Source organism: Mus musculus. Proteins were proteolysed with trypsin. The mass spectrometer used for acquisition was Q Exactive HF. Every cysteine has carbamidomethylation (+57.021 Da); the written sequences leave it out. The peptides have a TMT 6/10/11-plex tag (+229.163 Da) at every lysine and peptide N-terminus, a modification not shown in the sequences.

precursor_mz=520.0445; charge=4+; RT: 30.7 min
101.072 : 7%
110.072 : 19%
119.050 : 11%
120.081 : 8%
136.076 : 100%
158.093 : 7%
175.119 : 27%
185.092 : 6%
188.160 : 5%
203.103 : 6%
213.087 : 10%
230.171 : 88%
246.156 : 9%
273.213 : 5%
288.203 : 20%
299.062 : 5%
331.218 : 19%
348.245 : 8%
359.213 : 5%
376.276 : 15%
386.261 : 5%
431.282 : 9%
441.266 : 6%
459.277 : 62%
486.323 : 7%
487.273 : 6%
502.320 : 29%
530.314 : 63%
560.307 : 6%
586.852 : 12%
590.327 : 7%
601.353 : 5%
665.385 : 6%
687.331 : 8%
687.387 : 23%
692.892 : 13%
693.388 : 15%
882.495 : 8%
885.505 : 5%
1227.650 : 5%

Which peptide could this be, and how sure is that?
1) TQAYPDQKPGTSGLR [99%]

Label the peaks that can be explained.
  101.07 Q immonium
  136.08 Y immonium
  158.09 y1-NH3
  175.12 y1
  185.09 int PD-CO
  213.09 int PD
  230.17 tag ion
  288.20 y2
  331.22 b1
  431.28 a2
  441.27 b2-H2O
  459.28 b2
  486.32 int QK
  502.32 a3
  530.31 b3
  586.85 y9++
  590.33 y6
  601.35 int DQK
  692.89 y11++

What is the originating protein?
Phosphoglucomutase-1 (Pgm1, Q9D0F9), residues 9 to 23.

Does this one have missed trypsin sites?
There are none.